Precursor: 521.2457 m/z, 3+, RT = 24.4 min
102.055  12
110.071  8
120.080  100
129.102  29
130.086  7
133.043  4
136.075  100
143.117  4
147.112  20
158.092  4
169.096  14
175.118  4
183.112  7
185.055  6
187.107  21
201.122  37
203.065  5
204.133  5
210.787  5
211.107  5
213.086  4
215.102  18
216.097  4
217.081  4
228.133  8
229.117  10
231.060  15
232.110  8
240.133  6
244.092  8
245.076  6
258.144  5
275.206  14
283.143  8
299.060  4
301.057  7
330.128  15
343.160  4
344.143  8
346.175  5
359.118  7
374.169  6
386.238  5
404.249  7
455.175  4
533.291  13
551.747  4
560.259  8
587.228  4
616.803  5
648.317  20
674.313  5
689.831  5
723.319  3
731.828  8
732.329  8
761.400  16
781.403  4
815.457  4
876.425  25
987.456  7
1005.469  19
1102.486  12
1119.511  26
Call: VDDLNEDLDEEKK - 99%
PTMs: none; Calculated mass: 1560.7155 Da; Mass error: -0.2 ppm; Share of listed intensity explained: 45%; Backbone bonds with an ion: 12 of 12; Measured neutral mass: 1560.715 Da; Residues whose order the peaks leave open: none
Fragment assignments: 129.102 -> y1-H2O+ | 1119.511 -> y9+ | 876.425 -> y7+ | 187.107 -> a2+ | 147.112 -> y1+ | 648.317 -> y5+ | 1005.469 -> y8+ | 215.102 -> b2+ | 761.400 -> y6+ | 330.128 -> b3+ | 275.206 -> y2+ | 533.291 -> y4+ | 102.055 -> Imm-E | 1102.486 -> y9-NH3+ | 560.259 -> y9++ | 344.143 -> internal DDL | 732.329 -> y12++ isotope | 731.828 -> y12++ | 130.086 -> y1-NH3+ | 987.456 -> y8-H2O+ | 404.249 -> y3+ | 359.118 -> internal NED | 674.313 -> y11++ | 616.803 -> y10++ | 258.144 -> y4-H2O++ | 386.238 -> y3-H2O+ | 343.160 -> internal DLN | 551.747 -> y9-NH3++ | 723.319 -> y12-NH3++

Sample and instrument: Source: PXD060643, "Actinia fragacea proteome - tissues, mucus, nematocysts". The sample analysed here came from Actinia fragacea. Recorded for this sample: extract: SDT buffer protein extract, trypsin digest. The protease here was trypsin. Instrument | Q Exactive HF.